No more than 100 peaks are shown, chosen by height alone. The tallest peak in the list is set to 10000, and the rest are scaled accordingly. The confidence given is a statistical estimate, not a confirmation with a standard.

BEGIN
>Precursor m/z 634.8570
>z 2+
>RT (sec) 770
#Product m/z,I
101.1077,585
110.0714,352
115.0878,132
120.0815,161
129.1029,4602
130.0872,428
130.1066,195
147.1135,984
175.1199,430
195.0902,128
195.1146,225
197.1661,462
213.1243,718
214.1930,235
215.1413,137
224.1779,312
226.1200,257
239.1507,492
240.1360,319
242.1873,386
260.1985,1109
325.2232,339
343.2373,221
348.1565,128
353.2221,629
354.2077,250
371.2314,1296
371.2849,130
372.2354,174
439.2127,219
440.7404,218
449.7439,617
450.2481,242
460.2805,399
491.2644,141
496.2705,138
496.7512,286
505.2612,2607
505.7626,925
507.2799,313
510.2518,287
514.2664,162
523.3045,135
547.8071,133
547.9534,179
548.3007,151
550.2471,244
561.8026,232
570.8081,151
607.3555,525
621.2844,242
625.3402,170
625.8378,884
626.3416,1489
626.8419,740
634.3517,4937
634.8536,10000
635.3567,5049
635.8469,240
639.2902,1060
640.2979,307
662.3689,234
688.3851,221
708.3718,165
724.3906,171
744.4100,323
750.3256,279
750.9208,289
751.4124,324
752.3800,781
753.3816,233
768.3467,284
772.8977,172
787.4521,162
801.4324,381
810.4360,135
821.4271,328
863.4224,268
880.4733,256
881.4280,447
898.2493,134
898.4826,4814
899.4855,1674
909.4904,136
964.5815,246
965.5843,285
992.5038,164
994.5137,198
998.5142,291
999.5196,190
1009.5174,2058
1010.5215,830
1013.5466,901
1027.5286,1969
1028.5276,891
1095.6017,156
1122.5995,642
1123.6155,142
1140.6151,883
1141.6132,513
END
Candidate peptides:
  KIEPGHFAEIK: very high
Modified residues: none
Elemental formula: C59H93N15O16
Calculated monoisotopic mass: 1267.6925 Da
Mass error: +5.5 ppm
Share of listed intensity explained: 74%
Neutral mass: 1267.699 Da
Fragment annotation: 101.11 a(1), 110.07 imm(H), 120.08 imm(F), 129.10 y(1)-H2O, 130.09 y(1)-NH3, 130.11 y(1)-H2O M+1, 147.11 y(1), 195.09 int GH, 214.19 a(2), 224.18 b(2)-H2O, 242.19 b(2), 260.20 y(2), 343.24 a(3), 348.16 int FAE, 353.22 b(3)-H2O, 354.21 b(3)-NH3, 371.23 b(3), 372.24 b(3) M+1, 439.21 int PGHF, 440.74 b(8) 2+, 449.74 y(8) 2+, 450.25 y(8) 2+ M+1, 460.28 y(4), 496.75 b(9)-NH3 2+, 505.26 b(9) 2+, 505.76 b(9) 2+ M+1, 510.25 int PGHFA, 514.27 y(9) 2+, 561.80 b(10) 2+, 570.81 y(10) 2+, 607.36 y(5), 626.34 prec-NH3 2+, 626.84 prec-NH3 2+ M+1, 634.85 prec 2+, 635.36 prec 2+ M+1, 639.29 int PGHFAE, 640.30 int PGHFAE M+1, 662.37 b(6), 744.41 y(6), 801.43 y(7), 880.47 b(8), 898.48 y(8), 899.49 y(8) M+1, 1009.52 b(9), 1010.52 b(9) M+1, 1027.53 y(9), 1028.53 y(9) M+1, 1122.60 b(10), 1140.62 y(10), 1141.61 y(10) M+1

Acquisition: Organism: Acididesulfobacillus acetoxydans. Recorded for this sample: strain: DSM 29876; material: cells; medium: anoxic basal medium with glycerol and yeast extract; time: mid-exponential phase; treatment: nitrate as electron acceptor (20 mM nitrate). The enzyme used for digestion was trypsin. The peptide ions were fragmented by HCD; the mass spectrometer was Orbitrap Exploris 480.